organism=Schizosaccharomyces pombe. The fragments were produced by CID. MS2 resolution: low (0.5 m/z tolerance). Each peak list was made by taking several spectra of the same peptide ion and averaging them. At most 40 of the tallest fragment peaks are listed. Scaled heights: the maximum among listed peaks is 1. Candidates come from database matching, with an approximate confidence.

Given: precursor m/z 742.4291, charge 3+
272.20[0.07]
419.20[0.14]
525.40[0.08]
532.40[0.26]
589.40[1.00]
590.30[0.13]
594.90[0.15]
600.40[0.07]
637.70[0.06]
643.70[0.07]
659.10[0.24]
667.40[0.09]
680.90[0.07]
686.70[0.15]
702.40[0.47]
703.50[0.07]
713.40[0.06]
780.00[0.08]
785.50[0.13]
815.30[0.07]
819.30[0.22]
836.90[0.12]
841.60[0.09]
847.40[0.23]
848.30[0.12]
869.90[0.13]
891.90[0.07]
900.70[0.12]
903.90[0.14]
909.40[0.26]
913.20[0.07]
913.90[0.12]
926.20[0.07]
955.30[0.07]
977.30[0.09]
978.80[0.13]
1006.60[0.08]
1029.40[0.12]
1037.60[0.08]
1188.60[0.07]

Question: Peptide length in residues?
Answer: 19 residues in total.

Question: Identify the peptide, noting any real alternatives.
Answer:
1. LAIQQLELKPEFLIGIM(+15.99)PR	0.99

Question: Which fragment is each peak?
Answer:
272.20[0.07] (y2)
419.20[0.14] (y3)
525.40[0.08] (n/a)
532.40[0.26] (y4)
589.40[1.00] (y5)
590.30[0.13] (y5 13C)
594.90[0.15] (y10^2)
600.40[0.07] (n/a)
637.70[0.06] (n/a)
643.70[0.07] (y16^3)
659.10[0.24] (y11^2)
667.40[0.09] (b6)
680.90[0.07] (n/a)
686.70[0.15] (n/a)
702.40[0.47] (y6)
703.50[0.07] (y6 13C)
713.40[0.06] (n/a)
780.00[0.08] (y13^2)
785.50[0.13] (n/a)
815.30[0.07] (y7)
819.30[0.22] (b14^2)
836.90[0.12] (y14^2)
841.60[0.09] (n/a)
847.40[0.23] (b15^2)
848.30[0.12] (n/a)
869.90[0.13] (n/a)
891.90[0.07] (n/a)
900.70[0.12] (y15^2)
903.90[0.14] (b16^2)
909.40[0.26] (b8)
913.20[0.07] (n/a)
913.90[0.12] (n/a)
926.20[0.07] (n/a)
955.30[0.07] (n/a)
977.30[0.09] (n/a)
978.80[0.13] (n/a)
1006.60[0.08] (n/a)
1029.40[0.12] (n/a)
1037.60[0.08] (b9)
1188.60[0.07] (y10)